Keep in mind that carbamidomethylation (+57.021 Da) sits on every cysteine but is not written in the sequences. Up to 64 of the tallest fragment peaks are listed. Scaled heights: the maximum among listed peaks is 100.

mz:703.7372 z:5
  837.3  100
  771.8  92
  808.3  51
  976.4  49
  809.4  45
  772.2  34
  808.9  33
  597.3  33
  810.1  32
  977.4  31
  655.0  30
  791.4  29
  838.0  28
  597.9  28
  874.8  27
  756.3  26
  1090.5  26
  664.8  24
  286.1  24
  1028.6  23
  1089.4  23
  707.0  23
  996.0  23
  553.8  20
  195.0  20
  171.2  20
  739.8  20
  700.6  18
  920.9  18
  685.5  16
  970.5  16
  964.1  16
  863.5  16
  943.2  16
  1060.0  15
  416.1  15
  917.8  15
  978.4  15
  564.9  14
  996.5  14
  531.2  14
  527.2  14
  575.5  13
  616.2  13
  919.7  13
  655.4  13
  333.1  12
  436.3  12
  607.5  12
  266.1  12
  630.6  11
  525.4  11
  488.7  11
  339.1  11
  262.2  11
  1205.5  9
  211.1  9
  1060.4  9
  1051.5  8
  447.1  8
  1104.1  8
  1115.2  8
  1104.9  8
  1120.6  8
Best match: GIDFKEDGNILGHKLEYNYNSHN(+0.98)VYIM(+15.99)ADK, probability 65%; else GIDFKEDGNILGHKLEYNYN(+0.98)SHNVYIM(+15.99)ADK, probability 25%; else GIDFKEDGNILGHKLEYN(+0.98)YNSHNVYIM(+15.99)ADK, probability 5%
Neutral mass: 3513.650 Da
Fragment annotation (first sequence):
- 171.2: b2
- 262.2: y2
- 286.1: b3
- 333.1: y3
- 488.7: b9²⁺
- 597.9: y10²⁺
- 630.6: b12²⁺
- 655.0: y11²⁺
- 756.3: y6
- 771.8: y19³⁺
- 837.3: y7-H2O
- 874.8: y14²⁺ or b16-H2O²⁺
- 970.5: y8
- 976.4: b9
- 977.4: b9 M+1
- 996.0: y16²⁺
- 1060.0: y17²⁺
- 1089.4: b10
- 1090.5: y9-NH3
- 1104.1: b19²⁺

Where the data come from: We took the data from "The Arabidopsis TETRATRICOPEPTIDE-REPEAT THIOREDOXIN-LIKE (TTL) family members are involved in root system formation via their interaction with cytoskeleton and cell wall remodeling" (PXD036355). Source species: Arabidopsis thaliana. The sample: material: seedlings (2-week-old); extract: anti-GFP immunoprecipitate. Digest: trypsin. What were the spectra measured on? Orbitrap Fusion. Low-resolution MS/MS; allow 0.5 m/z on fragment masses.